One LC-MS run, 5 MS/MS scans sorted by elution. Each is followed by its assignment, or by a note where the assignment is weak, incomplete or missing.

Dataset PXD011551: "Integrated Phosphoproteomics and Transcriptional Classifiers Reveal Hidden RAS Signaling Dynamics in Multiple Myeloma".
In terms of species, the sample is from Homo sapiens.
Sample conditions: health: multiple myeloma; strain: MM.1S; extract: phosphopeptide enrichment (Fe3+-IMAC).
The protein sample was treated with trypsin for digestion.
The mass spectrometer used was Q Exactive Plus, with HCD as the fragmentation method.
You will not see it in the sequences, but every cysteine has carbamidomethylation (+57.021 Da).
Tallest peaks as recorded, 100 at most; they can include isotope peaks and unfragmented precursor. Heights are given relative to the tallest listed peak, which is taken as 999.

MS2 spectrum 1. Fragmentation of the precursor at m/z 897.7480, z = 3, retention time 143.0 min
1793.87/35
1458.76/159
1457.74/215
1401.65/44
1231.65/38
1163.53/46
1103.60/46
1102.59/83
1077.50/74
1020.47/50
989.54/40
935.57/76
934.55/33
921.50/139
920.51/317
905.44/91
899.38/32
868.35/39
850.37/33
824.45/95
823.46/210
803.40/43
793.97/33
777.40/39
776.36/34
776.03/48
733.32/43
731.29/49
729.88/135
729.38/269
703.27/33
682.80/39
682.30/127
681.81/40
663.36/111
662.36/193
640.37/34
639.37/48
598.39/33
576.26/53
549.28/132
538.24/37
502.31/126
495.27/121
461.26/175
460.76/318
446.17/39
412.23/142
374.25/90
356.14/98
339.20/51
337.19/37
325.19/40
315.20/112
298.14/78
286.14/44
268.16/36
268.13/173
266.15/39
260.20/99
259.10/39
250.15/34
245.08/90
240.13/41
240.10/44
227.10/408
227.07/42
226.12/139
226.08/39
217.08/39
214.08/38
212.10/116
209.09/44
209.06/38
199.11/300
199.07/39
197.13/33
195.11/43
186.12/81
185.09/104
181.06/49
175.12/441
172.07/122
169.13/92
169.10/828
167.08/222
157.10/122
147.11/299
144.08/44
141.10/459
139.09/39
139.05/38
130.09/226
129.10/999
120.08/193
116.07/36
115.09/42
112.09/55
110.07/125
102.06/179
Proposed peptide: APVPSTCSSTFPEELS(ph)PPSHQAKR via the M+1 peak (prob. 98%)
Modifications: phosphorylation on S16
Peak labels:
175.12 y1 +R
374.25 y3 +AK
502.31 y4 +Q
639.37 y5 +H
823.46 y7 +PS
412.23 y7++
920.51 y8 +P
460.76 y8++
1163.53 y20++
169.10 b2 +AP
268.16 b3 +V
989.54 y9-H3PO4
495.27 y9-H3PO4++
1102.59 y10-H3PO4
1231.65 y11-H3PO4
1457.74 y13-H3PO4
729.38 y13-H3PO4++
1020.47 y18-H3PO4++
250.15 b3-H2O
141.10 a2
268.13 internal-PST-H2O
286.14 internal-PST
356.14 internal-PEE
446.17 internal-PSTC
102.06 E immonium
110.07 H immonium
112.09 R-NH3 immonium
120.08 F immonium
461.26 y8++ 13C
640.37 y5 13C
729.88 y13-H3PO4++ 13C
1103.60 y10-H3PO4 13C

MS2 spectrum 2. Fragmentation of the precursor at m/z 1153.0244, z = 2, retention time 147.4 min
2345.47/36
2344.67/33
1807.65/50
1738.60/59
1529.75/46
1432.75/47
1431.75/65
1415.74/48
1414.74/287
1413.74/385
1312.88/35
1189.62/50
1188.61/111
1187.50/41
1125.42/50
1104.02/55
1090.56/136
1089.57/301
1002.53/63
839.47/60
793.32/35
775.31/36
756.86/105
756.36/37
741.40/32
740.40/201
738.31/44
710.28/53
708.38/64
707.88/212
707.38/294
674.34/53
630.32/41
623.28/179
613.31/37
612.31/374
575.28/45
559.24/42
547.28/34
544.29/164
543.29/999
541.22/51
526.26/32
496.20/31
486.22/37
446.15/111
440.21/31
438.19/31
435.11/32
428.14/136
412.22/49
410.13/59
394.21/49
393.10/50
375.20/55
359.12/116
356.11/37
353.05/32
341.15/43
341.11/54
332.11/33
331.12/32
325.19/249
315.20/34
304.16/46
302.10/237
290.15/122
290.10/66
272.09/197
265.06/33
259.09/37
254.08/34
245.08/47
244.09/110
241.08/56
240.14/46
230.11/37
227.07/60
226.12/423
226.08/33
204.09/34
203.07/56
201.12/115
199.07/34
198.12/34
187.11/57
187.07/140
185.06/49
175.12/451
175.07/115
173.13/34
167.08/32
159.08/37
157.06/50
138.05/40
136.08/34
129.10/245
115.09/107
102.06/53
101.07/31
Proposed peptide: DSSSSLTDPQVSYVKS(ph)PAAER via the M+1 peak (prob. 99%)
Modifications: phosphorylation on S16
Peak labels:
175.12 y1 +R
304.16 y2 +E
375.20 y3 +A
543.29 y5 +PA
710.28 y6 +S(ph)
756.36 y13++
203.07 b2 +DS
290.10 b3 +S
793.32 b8
526.26 y5-NH3
612.31 y6-H3PO4
740.40 y7-H3PO4
839.47 y8-H3PO4
1002.53 y9-H3PO4
1089.57 y10-H3PO4
1413.74 y13-H3PO4
707.38 y13-H3PO4++
185.06 b2-H2O
272.09 b3-H2O
359.12 b4-H2O
446.15 b5-H2O
559.24 b6-H2O
775.31 b8-H2O
1187.50 b12-NH3
175.07 a2
173.13 internal-SL-CO
187.11 internal-VS
198.12 internal-PQ-CO
201.12 internal-SL
226.12 internal-PQ
240.14 internal-PAA
325.19 internal-PQV
341.15 internal-DPQ
412.22 internal-PQVS
440.21 internal-DPQV
575.28 internal-PQVSY
101.07 Q immonium
102.06 E immonium
136.08 Y immonium
544.29 y5 13C
613.31 y6-H3PO4 13C
707.88 y13-H3PO4++ 13C
708.38 y13-H3PO4++ 13C2
741.40 y7-H3PO4 13C
756.86 y13++ 13C
1414.74 y13-H3PO4 13C
1415.74 y13-H3PO4 13C2

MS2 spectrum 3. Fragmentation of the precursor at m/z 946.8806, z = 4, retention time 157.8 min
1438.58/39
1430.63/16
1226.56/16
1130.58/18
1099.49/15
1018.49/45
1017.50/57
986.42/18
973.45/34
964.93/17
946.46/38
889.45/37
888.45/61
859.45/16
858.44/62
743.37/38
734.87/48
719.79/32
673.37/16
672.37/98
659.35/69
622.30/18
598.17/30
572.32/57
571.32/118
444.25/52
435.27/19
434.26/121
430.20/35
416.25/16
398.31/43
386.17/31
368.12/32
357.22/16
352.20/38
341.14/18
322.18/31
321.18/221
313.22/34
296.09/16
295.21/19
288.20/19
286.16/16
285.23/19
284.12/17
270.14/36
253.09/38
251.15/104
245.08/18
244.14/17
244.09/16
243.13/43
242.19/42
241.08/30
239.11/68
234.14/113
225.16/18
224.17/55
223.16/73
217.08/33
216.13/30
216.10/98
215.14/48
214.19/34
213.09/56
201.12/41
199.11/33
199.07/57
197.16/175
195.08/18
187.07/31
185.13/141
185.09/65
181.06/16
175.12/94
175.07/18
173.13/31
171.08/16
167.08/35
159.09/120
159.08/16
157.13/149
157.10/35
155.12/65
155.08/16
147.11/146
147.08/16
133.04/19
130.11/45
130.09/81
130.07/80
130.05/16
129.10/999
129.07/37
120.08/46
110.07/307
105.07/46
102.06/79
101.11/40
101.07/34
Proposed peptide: KIALESEGRPEEQM(ox)ES(ph)DNCS(ph)GGDDDWTHLSSK via the M+1 peak (prob. 50%); or KIALES(ph)EGRPEEQM(ox)ES(ph)DNCSGGDDDWTHLSSK via the M+1 peak (prob. 10%); or KIALES(ph)EGRPEEQM(ox)ESDNCS(ph)GGDDDWTHLSSK via the M+1 peak (prob. 10%); or KIALESEGRPEEQ(deam)M(ox)ES(ph)DNCS(ph)GGDDDWTHLSSK (prob. 10%)
Peak labels, taking the likeliest candidate:
147.11 y1 +K
234.14 y2 +S
321.18 y3 +S
434.26 y4 +L
571.32 y5 +H
286.16 y5++
672.37 y6 +T
858.44 y7 +W
242.19 b2 +KI
313.22 b3 +A
129.10 y1-H2O
130.09 y1-NH3
216.13 y2-H2O
416.25 y4-H2O
224.17 b2-H2O
225.16 b2-NH3
295.21 b3-H2O
101.11 a1
214.19 a2
285.23 a3
352.20 internal-THL
430.20 internal-SEGR
101.07 Q immonium
102.06 E immonium
110.07 H immonium
133.04 C(cam) immonium
159.09 W immonium
322.18 y3 13C
435.27 y4 13C
673.37 y6 13C
859.45 y7 13C

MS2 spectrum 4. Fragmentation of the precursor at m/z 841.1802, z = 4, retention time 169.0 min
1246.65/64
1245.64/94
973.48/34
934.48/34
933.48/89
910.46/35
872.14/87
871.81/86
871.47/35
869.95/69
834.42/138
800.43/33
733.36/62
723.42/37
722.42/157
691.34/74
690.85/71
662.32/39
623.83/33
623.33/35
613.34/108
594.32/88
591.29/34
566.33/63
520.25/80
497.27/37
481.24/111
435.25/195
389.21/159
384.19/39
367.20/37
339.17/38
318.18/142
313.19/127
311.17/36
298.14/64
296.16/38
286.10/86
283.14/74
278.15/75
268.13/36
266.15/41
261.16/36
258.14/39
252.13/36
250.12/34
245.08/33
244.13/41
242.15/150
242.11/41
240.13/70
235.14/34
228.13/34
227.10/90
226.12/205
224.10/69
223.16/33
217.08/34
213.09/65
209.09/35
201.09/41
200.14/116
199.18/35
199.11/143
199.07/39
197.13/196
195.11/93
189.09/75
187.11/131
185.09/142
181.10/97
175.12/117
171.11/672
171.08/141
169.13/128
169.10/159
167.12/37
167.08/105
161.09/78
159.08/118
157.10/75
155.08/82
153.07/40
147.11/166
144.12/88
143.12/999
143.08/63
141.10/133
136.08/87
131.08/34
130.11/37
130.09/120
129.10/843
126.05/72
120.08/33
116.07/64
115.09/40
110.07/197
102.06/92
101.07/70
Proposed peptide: GIASTSDPPTANIKPTPVVST(ph)PSKVTAAAMAGNK via the M+2 peak (prob. 25%); or GIASTSDPPTANIKPTPVVS(ph)TPSKVTAAAMAGNK via the M+2 peak (prob. 20%); or GIASTSDPPTANIKPT(ph)PVVSTPSKVTAAAMAGNK via the M+2 peak (prob. 15%); or GIASTS(ph)DPPTANIKPTPVVSTPSKVTAAAMAGNK via the M+2 peak (prob. 10%); or something else (prob. 30%)
Peak labels, taking the likeliest candidate:
147.11 y1 +K
261.16 y2 +N
131.08 y2++
318.18 y3 +G
389.21 y4 +A
195.11 y4++
520.25 y5 +M
591.29 y6 +A
662.32 y7 +A
733.36 y8 +A
834.42 y9 +T
933.48 y10 +V
1245.64 y13 +PSK
623.33 y13++
171.11 b2 +GI
242.15 b3 +A
129.10 y1-H2O
130.09 y1-NH3
244.13 y2-NH3
311.17 b4-H2O
143.12 a2
278.15 internal-PPT-H2O
296.16 internal-PPT
313.19 internal-PSK
367.20 internal-PPTA
384.19 internal-PTAN
481.24 internal-PPTAN
497.27 internal-PTANI
594.32 internal-PPTANI
130.11 y1-H2O 13C
144.12 a2 13C
623.83 y13++ 13C
934.48 y10 13C
1246.65 y13 13C

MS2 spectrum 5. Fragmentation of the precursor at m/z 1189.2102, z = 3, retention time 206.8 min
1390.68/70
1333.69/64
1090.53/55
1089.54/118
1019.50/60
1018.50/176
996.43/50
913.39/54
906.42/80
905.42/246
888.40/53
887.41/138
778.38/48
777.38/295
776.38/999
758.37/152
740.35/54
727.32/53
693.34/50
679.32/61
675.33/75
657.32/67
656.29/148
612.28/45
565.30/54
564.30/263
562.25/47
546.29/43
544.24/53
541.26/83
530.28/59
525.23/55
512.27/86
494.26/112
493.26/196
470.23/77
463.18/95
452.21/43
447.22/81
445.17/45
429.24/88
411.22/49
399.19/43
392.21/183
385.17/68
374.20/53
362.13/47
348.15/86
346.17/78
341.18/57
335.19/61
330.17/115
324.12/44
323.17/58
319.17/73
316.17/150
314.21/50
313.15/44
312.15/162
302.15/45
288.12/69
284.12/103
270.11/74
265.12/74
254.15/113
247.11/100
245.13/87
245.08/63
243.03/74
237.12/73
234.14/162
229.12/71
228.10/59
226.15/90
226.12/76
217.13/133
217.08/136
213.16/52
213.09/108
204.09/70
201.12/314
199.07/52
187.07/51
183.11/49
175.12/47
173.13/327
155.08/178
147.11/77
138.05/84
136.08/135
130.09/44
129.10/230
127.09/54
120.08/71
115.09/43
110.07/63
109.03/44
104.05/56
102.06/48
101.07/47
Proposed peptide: TVLDTYPGVS(ph)EADAGETLSSTGPFALEPDATGTSK via the M+1 peak (prob. 40%); or TVLDTYPGVSEADAGETLS(ph)STGPFALEPDATGTSK via the M+1 peak (prob. 20%); or TVLDTYPGVSEADAGETLSS(ph)TGPFALEPDATGTSK via the M+1 peak (prob. 15%); or TVLDTYPGVSEADAGET(ph)LSSTGPFALEPDATGTSK via the M+1 peak (prob. 10%)
Peak labels, taking the likeliest candidate:
147.11 y1 +K
234.14 y2 +S
335.19 y3 +T
392.21 y4 +G
493.26 y5 +T
564.30 y6 +A
679.32 y7 +D
776.38 y8 +P
905.42 y9 +E
1018.50 y10 +L
1089.54 y11 +A
1390.68 y14 +GPF
201.12 b2 +TV
314.21 b3 +L
530.28 b5 +DT
693.34 b6 +Y
129.10 y1-H2O
130.09 y1-NH3
374.20 y4-H2O
546.29 y6-H2O
758.37 y8-H2O
887.41 y9-H2O
183.11 b2-H2O
411.22 b4-H2O
512.27 b5-H2O
675.33 b6-H2O
173.13 a2
127.09 internal-PG-CO
155.08 internal-PG
187.07 internal-AD
199.07 internal-DT-H2O
213.09 internal-PD
213.16 internal-VL
217.08 internal-DT
217.13 internal-PF-CO
229.12 internal-LD
237.12 internal-TY-CO
245.13 internal-PF
247.11 internal-TY-H2O
254.15 internal-PGV
265.12 internal-TY
270.11 internal-GET-H2O
284.12 internal-PDA
288.12 internal-GET
302.15 internal-GPF
316.17 internal-PFA
385.17 internal-PDAT
102.06 E immonium
120.08 F immonium
136.08 Y immonium
494.26 y5 13C
565.30 y6 13C
777.38 y8 13C
778.38 y8 13C2
888.40 y9-H2O 13C
906.42 y9 13C
1019.50 y10 13C